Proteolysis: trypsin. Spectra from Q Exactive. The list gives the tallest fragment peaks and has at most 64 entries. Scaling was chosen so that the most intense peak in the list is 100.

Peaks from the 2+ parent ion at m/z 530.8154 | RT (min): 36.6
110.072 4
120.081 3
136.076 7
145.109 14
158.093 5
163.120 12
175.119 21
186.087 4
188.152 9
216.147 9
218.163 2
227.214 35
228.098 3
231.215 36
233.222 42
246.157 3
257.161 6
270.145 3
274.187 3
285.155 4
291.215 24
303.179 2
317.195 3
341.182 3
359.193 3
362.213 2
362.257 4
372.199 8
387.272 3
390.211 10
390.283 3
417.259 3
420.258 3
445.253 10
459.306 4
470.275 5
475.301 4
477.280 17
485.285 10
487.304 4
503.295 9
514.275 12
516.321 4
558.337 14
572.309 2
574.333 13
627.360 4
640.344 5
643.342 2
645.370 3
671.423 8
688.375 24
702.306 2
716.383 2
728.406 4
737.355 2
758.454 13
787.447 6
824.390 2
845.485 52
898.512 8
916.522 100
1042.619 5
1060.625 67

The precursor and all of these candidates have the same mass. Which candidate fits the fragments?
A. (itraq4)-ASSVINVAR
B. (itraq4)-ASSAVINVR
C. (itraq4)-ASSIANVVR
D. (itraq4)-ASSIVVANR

C

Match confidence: confident
Explained peaks:
m/z 175.12: y1+
m/z 274.19: y2+
m/z 487.30: y4+
m/z 558.34: y5+
m/z 671.42: y6+
m/z 758.45: y7+
m/z 845.49: y8+
m/z 216.15: b1+
m/z 303.18: b2+
m/z 390.21: b3+
m/z 503.30: b4+
m/z 574.33: b5+
m/z 688.38: b6+
m/z 787.45: b7+
m/z 158.09: y1-NH3+
m/z 257.16: y2-NH3+
m/z 470.28: y4-NH3+
m/z 372.20: b3-H2O+
m/z 485.29: b4-H2O+
m/z 188.15: a1+
m/z 362.21: a3+
m/z 475.30: a4+
m/z 1060.63: prec+
m/z 285.16: internal-ANV
m/z 359.19: internal-SSIA
m/z 145.11: tag ion
Another precursor seems to contribute: (itraq4)-TAQSLTSNYGEK(itraq4), 3+, precursor 529.61. Ions: y1+ 291.22, b2+ 317.20, y2+ 420.26, b3+ 445.25, y3+ 477.28, y4+ 640.34, b5+ 645.37